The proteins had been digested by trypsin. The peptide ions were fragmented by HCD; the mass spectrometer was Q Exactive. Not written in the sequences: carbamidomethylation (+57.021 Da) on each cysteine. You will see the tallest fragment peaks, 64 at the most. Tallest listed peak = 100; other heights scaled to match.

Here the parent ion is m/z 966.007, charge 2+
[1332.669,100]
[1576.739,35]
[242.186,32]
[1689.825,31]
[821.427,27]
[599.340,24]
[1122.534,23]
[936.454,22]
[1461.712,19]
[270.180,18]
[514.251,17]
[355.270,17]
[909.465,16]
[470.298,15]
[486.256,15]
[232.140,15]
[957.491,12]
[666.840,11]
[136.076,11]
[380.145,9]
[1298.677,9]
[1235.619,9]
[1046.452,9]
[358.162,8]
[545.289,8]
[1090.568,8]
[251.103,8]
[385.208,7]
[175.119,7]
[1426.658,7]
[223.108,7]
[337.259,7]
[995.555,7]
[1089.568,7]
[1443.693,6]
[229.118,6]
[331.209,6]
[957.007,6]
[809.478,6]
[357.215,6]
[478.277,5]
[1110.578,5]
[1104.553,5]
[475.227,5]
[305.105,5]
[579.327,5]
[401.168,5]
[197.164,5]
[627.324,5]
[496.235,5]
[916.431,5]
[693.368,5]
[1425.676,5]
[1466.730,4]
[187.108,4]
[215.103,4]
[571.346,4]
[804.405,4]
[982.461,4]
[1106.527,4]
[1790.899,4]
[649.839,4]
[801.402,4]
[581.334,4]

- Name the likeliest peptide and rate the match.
  IKIDEPLWDQNTFVGR
Confidence: confident

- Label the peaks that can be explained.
  175.12  y1
232.14  y2
331.21  y3
478.28  y4
579.33  y5
693.37  y6
821.43  y7
936.45  y8
1122.53  y9
1235.62  y10
1332.67  y11
666.84  y11++
1461.71  y12
1576.74  y13
1689.83  y14
909.47  y15++
242.19  b2
355.27  b3
470.30  b4
599.34  b5
809.48  b7
995.56  b8
1110.58  b9
804.41  y7-NH3
1443.69  y12-H2O
337.26  b3-H2O
581.33  b5-H2O
571.35  a5
957.01  precursor-H2O++
957.49  precursor-NH3++
229.12  internal ID
357.22  internal KID
358.16  internal IDE
486.26  internal KIDE

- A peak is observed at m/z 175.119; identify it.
  The signal at m/z 175.119 is annotated y1: the last residue (R), charge 1+.